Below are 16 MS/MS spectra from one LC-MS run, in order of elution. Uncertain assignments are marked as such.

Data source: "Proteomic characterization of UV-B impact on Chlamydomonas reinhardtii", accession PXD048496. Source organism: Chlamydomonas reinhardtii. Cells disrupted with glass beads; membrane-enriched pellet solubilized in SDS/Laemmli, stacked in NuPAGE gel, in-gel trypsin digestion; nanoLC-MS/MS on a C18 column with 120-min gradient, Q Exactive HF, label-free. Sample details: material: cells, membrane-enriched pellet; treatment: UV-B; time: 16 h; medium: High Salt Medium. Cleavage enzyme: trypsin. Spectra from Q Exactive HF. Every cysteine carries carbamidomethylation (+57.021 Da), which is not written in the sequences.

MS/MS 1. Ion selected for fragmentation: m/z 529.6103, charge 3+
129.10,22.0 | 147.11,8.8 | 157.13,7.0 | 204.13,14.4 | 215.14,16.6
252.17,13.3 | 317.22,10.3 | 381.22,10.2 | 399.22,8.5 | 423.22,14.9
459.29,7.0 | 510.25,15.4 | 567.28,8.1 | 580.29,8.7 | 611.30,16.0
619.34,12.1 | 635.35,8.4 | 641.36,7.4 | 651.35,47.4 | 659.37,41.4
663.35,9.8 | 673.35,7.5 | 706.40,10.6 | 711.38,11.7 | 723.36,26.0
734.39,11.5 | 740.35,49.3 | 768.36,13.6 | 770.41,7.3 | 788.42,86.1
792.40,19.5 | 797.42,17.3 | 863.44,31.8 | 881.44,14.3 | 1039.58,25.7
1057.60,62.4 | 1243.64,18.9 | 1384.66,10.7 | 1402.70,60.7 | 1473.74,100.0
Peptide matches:
* IAVD(-h2o)RNPVETSFEK (likely, 80%)
Fragment assignments: 129.10 = y1-H2O; 147.11 = y1; 157.13 = a2; 381.22 = b4; 423.22 = y3; 510.25 = y4; 611.30 = y5; 651.35 = b6; 740.35 = y6; 1402.70 = y12; 1473.74 = y13

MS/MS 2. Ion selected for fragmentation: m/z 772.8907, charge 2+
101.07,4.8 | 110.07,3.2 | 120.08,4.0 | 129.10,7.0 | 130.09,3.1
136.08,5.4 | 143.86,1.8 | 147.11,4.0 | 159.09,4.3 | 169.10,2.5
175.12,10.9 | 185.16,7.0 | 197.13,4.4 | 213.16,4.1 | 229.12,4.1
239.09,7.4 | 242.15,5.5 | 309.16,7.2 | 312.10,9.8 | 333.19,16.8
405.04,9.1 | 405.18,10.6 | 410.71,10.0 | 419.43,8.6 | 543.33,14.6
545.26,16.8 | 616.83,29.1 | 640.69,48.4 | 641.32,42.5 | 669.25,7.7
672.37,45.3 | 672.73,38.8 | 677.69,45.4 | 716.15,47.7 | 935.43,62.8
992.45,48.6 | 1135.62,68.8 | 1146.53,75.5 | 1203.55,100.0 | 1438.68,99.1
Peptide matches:
* VLQGGPGGCSVAQWK selected as M+1 (near certain, 99%)
Matched intensity: 37% | Source protein: Steroid 5-alpha reductase C-terminal domain-containing protein (CHLRE_07g325450v5, A0A2K3DJC3)
Fragment assignments: 101.07 = imm Q; 129.10 = y1-H2O; 130.09 = y1-NH3; 147.11 = y1; 159.09 = imm W; 185.16 = a2; 213.16 = b2; 333.19 = y2; 545.26 = y10(2+); 935.43 = y8; 992.45 = y9; 1146.53 = y11; 1203.55 = y12

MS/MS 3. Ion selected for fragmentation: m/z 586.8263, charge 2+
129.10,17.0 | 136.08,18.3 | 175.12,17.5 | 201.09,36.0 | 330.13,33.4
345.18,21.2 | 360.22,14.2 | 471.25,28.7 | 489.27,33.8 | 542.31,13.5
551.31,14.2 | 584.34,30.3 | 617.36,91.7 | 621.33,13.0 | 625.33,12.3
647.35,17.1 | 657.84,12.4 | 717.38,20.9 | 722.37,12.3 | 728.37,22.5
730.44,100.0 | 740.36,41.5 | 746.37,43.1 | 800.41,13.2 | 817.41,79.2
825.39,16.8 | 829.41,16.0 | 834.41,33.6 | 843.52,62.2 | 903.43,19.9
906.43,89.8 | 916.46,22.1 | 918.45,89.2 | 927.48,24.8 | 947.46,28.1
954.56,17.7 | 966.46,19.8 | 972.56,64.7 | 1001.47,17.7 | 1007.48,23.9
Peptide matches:
* AEELLKENVK (very likely, 90%)
Matched intensity: 41%
Fragment assignments: 201.09 = b2; 330.13 = b3; 360.22 = y3; 471.25 = y4-H2O; 489.27 = y4; 542.31 = y9-H2O(2+); 551.31 = y9(2+); 617.36 = y5; 730.44 = y6; 843.52 = y7; 927.48 = b8; 954.56 = y8-H2O; 972.56 = y8

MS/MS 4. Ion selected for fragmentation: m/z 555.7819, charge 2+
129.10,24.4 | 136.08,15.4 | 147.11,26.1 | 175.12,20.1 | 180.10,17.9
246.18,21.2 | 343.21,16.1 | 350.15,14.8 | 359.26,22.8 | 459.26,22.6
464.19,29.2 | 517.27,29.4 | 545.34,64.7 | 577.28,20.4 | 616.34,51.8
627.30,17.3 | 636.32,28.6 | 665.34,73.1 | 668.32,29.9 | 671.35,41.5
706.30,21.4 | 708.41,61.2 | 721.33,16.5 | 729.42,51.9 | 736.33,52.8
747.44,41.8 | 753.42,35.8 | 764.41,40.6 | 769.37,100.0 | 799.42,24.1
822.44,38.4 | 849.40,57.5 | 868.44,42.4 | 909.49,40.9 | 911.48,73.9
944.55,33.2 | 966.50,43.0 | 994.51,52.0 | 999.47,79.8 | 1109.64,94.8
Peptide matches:
* GSGSNYWIVK (near certain, 99%)
Matched intensity: 24% | Source protein: Uncharacterized protein (CHLRE_09g407700v5, A0A2K3DFE4)
Fragment assignments: 129.10 = y1-H2O; 136.08 = imm Y; 147.11 = y1; 246.18 = y2; 359.26 = y3; 464.19 = internal NYW; 545.34 = y4; 708.41 = y5; 822.44 = y6; 909.49 = y7; 966.50 = y8

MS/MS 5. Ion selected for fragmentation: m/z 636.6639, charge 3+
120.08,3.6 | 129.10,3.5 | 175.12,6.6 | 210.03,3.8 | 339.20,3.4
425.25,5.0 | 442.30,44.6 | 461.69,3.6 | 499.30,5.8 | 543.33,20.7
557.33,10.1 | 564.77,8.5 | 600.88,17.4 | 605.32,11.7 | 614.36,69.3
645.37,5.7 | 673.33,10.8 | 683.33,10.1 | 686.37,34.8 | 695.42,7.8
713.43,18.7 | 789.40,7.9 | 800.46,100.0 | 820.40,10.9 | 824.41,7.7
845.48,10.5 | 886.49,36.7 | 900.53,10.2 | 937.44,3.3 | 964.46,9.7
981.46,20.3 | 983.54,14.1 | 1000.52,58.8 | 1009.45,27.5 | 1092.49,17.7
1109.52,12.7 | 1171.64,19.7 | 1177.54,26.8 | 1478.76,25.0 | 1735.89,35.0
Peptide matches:
* TAGTVGDVAGSAVSVATPVAR and a sodium ion in place of a proton (+21.982 Da), position not fixed by the fragments (toss-up, 40%)
Fragment assignments: 175.12 = y1; 425.25 = y4-NH3; 543.33 = y5; 614.36 = y6; 695.42 = y7-H2O; 713.43 = y7; 800.46 = y8; 981.46 = a12; 1009.45 = b12; 1177.54 = b14-H2O; 1478.76 = y16; 1735.89 = y19

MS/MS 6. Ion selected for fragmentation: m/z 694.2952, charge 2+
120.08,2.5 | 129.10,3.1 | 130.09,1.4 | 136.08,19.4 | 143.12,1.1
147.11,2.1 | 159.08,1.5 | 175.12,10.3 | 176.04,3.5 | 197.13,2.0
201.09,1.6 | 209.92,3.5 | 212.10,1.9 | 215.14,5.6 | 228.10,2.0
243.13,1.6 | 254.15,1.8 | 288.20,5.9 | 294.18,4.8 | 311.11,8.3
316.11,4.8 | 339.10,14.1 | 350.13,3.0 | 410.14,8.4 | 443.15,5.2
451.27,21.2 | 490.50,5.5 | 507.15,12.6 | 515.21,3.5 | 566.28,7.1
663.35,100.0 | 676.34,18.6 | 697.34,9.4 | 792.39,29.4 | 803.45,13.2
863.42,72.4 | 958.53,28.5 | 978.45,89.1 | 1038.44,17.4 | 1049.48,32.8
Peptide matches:
* (fo)-M(ox)YADAEPDYLR (very likely, 90%)
Matched intensity: 70% | Source protein: Uncharacterized protein (CHLRE_07g340200v5, A8ITK6)
Fragment assignments: 136.08 = imm Y; 175.12 = y1; 176.04 = b1; 201.09 = internal AE; 288.20 = y2; 311.11 = a2; 316.11 = internal DAE; 339.10 = b2; 350.13 = internal YAD; 410.14 = b3; 451.27 = y3; 507.15 = b4-H2O; 663.35 = y5; 792.39 = y6; 863.42 = y7; 978.45 = y8

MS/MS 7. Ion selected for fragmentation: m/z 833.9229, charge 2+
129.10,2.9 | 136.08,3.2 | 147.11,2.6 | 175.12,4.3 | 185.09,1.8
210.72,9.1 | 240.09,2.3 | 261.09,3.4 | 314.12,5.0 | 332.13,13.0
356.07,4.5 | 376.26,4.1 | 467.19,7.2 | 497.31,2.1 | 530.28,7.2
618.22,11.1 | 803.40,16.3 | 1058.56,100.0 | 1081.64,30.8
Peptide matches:
* EMAYIPLEDEVKTK selected as M+1 (very likely, 90%)
Matched intensity: 56% | Source protein: ADP,ATP carrier protein (CHLRE_08g358526v5, A8JID6)
Fragment assignments: 129.10 = y1-H2O; 136.08 = imm Y; 147.11 = y1; 261.09 = b2; 314.12 = b3-H2O; 332.13 = b3; 1058.56 = y9

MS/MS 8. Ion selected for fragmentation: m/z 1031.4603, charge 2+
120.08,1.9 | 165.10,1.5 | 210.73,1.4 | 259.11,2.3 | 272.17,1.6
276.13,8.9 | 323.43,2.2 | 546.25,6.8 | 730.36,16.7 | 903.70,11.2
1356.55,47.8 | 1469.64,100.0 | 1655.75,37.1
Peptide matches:
* FQMSVIN(-nh3)GDQNDAINCPR (long shot, 15%)
* FQMSVINGDQN(-nh3)DAINCPR (long shot, 15%)
* FQMSVINGDQ(-nh3)NDAINCPR (long shot, 10%)
Fragment assignments, assuming the first: 120.08 = imm F; 259.11 = b2-NH3; 272.17 = y2; 276.13 = b2; 546.25 = y4; 730.36 = y6; 1356.55 = y12; 1469.64 = y13; 1655.75 = y15

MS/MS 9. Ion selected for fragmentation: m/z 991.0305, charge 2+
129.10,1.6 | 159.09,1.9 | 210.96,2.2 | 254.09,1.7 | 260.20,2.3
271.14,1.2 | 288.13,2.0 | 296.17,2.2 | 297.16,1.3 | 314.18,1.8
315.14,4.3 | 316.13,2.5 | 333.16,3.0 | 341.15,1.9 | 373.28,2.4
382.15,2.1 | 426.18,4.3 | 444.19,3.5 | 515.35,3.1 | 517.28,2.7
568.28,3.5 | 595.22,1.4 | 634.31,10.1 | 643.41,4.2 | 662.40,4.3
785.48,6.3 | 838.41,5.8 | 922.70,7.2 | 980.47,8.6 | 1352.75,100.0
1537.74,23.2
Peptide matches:
* (fo)-TWQGKPENVQAAQAALLK (very likely, 85%)
Matched intensity: 79% | Source protein: Fructose-bisphosphate aldolase 1, chloroplastic (ALDCHL, Q42690)
Fragment assignments: 129.10 = y1-H2O; 159.09 = imm W; 260.20 = y2; 271.14 = internal QAA; 288.13 = a2; 314.18 = internal QGK; 315.14 = internal WQ; 316.13 = b2; 341.15 = internal PEN; 373.28 = y3; 426.18 = b3-H2O; 444.19 = b3; 515.35 = y5; 634.31 = b11(2+); 643.41 = y6; 785.48 = y8; 1352.75 = y13; 1537.74 = b14

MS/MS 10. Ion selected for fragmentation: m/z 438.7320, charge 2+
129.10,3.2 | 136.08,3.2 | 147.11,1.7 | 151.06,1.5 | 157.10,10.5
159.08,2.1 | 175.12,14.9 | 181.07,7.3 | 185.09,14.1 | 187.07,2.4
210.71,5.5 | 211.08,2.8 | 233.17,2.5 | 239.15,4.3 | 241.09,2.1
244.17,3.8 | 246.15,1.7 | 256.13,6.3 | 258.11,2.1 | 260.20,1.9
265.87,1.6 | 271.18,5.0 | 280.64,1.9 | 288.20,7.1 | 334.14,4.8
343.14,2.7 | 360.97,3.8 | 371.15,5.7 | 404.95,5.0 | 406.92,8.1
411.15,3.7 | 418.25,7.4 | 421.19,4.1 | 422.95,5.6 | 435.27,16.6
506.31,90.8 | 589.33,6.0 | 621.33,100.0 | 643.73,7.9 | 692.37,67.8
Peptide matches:
* (fo)-GVADAFIR (very likely, 85%)
Matched intensity: 80% | Source protein: Mitochondrial substrate carrier protein (CHLRE_16g672650v5, A0A2K3CVN0)
Fragment assignments: 157.10 = a2; 159.08 = internal AD-CO; 175.12 = y1; 185.09 = b2; 187.07 = internal AD; 256.13 = b3; 258.11 = internal ADA; 271.18 = y2-NH3; 288.20 = y2; 334.14 = internal DAF; 371.15 = b4; 418.25 = y3-NH3; 435.27 = y3; 506.31 = y4; 621.33 = y5; 692.37 = y6

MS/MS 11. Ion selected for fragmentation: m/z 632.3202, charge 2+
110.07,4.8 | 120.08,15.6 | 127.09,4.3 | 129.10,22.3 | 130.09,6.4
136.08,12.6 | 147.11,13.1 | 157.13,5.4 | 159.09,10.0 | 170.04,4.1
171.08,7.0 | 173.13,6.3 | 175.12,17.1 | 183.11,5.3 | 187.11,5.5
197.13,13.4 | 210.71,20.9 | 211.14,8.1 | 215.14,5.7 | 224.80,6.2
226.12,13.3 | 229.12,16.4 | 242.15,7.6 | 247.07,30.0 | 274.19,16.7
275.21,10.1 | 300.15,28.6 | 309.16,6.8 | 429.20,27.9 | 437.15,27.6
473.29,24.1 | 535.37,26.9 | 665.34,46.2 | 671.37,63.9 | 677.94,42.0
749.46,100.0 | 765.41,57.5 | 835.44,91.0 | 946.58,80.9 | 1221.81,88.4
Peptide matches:
* (fo)-SLAEAVAQYQR (very likely, 85%)
Matched intensity: 25% | Source protein: Dihydrolipoamide acetyltransferase component of pyruvate dehydrogenase complex (CHLRE_04g228350v5, A0A2K3DUS0)
Fragment assignments: 136.08 = imm Y; 175.12 = y1; 229.12 = b2; 242.15 = internal AVA; 300.15 = b3; 429.20 = b4; 665.34 = y5; 835.44 = y7

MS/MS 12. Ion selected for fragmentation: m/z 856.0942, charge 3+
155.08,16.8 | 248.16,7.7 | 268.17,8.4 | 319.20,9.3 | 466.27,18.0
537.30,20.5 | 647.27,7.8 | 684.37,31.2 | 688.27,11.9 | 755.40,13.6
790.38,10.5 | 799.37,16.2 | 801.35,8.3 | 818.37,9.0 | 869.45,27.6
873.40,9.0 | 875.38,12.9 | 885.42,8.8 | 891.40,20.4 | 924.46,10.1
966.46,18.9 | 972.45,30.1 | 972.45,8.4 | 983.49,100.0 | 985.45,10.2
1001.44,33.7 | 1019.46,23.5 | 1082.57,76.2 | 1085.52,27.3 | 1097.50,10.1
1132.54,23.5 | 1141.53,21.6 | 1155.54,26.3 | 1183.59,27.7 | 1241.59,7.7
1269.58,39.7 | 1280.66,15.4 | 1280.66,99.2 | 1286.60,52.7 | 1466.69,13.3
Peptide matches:
* GPIQNLD(-h2o)DHLSNPTVNNAFAFATK (toss-up, 40%)
* GPIQNLDD(-h2o)HLSNPTVNNAFAFATK (toss-up, 40%)
Fragment assignments, assuming the first: 155.08 = b2; 248.16 = y2; 268.17 = b3; 319.20 = y3; 466.27 = y4; 537.30 = y5; 684.37 = y6; 755.40 = y7; 818.37 = b8-NH3; 869.45 = y8; 966.46 = y9-NH3; 972.45 = b9; 983.49 = y9; 1082.57 = y10; 1085.52 = b10; 1141.53 = y21-NH3(2+); 1155.54 = b11-NH3; 1183.59 = y11; 1269.58 = b12-NH3; 1280.66 = y12; 1286.60 = b12; 1466.69 = b14-H2O

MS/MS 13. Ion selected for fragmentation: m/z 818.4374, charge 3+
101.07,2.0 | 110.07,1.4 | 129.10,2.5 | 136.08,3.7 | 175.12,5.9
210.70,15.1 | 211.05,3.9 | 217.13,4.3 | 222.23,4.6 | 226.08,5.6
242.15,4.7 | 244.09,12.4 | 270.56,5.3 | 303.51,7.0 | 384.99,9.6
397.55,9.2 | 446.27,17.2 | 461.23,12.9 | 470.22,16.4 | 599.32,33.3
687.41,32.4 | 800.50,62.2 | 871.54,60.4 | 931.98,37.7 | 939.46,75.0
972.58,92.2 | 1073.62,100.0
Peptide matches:
* (fo)-SQLKNPQDIEAQTTALQIASLR (toss-up, 40%)
Fragment assignments: 101.07 = imm Q; 175.12 = y1; 226.08 = b2-H2O; 242.15 = internal QL; 244.09 = b2; 446.27 = y4; 461.23 = b8-H2O(2+); 470.22 = b8(2+); 599.32 = b5; 687.41 = y6; 800.50 = y7; 871.54 = y8; 939.46 = b8; 972.58 = y9; 1073.62 = y10

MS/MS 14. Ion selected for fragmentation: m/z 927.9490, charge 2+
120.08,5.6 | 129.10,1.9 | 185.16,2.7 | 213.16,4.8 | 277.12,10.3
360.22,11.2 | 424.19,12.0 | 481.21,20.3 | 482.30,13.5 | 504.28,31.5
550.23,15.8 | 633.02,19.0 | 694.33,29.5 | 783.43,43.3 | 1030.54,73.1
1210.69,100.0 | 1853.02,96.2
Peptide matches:
* (fo)-FTFGSAADGPTASLGSNVK (toss-up, 40%)
Fragment assignments: 120.08 = imm F; 129.10 = y1-H2O; 277.12 = b2; 360.22 = y3; 424.19 = b3; 481.21 = b4; 504.28 = y5; 550.23 = b5-H2O; 1030.54 = y11

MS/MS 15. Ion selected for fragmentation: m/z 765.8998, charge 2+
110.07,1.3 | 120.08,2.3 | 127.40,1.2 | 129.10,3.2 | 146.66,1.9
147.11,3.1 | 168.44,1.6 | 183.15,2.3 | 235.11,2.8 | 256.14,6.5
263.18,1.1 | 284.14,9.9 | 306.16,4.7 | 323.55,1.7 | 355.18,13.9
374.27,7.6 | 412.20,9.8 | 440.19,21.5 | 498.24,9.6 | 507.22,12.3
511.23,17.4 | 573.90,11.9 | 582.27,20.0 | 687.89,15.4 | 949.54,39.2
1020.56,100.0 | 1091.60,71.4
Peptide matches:
* (fo)-GAPWAAAFLEDVKK (toss-up, 40%)
Fragment assignments: 120.08 = imm F; 129.10 = y1-H2O; 147.11 = y1; 256.14 = internal PW-CO; 284.14 = internal PW; 355.18 = internal APW; 374.27 = y3; 412.20 = a4; 440.19 = b4; 511.23 = b5; 582.27 = b6; 687.89 = y12(2+); 949.54 = y8; 1020.56 = y9; 1091.60 = y10

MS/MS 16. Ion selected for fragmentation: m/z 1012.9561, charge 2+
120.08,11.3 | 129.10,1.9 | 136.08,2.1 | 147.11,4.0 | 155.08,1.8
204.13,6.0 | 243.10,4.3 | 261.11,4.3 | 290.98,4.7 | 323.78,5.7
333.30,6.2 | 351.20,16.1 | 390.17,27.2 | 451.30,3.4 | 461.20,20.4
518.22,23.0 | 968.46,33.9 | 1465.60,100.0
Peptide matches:
* (fo)-DVFAGIDDDINDQVEFGK (toss-up, 40%)
Fragment assignments: 120.08 = imm F; 129.10 = y1-H2O; 147.11 = y1; 204.13 = y2; 243.10 = b2; 351.20 = y3; 390.17 = b3; 461.20 = b4; 518.22 = b5